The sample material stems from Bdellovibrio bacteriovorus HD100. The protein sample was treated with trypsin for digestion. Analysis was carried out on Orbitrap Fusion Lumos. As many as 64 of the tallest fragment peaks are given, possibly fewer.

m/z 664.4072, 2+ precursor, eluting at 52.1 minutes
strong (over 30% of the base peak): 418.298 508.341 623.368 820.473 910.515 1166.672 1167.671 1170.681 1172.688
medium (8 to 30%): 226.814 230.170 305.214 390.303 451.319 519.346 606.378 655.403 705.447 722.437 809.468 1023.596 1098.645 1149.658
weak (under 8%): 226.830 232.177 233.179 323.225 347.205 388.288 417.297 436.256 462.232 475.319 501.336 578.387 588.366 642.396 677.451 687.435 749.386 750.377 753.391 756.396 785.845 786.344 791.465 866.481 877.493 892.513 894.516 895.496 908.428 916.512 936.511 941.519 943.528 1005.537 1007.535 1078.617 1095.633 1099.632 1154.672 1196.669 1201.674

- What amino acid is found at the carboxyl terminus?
  Lysine, written K.

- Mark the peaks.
  m/z 305.214: cleaved tag
m/z 390.303: a1+
m/z 418.298: b1+
m/z 451.319: y1+
m/z 501.336: b2-H2O+
m/z 508.341: y2+
m/z 519.346: b2+
m/z 578.387: a3+
m/z 588.366: b3-H2O+
m/z 606.378: b3+
m/z 623.368: y3+
m/z 655.403: precursor-H2O++
m/z 677.451: a4+
m/z 687.435: b4-H2O+
m/z 705.447: b4+
m/z 722.437: y4+
m/z 791.465: y5-H2O+
m/z 809.468: y5+
m/z 820.473: b5+
m/z 877.493: b6+
m/z 892.513: y6-H2O+
m/z 910.515: y6+

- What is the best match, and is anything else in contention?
  (tmtpro)-ITSVDGK(tmtpro)
Conf.: very high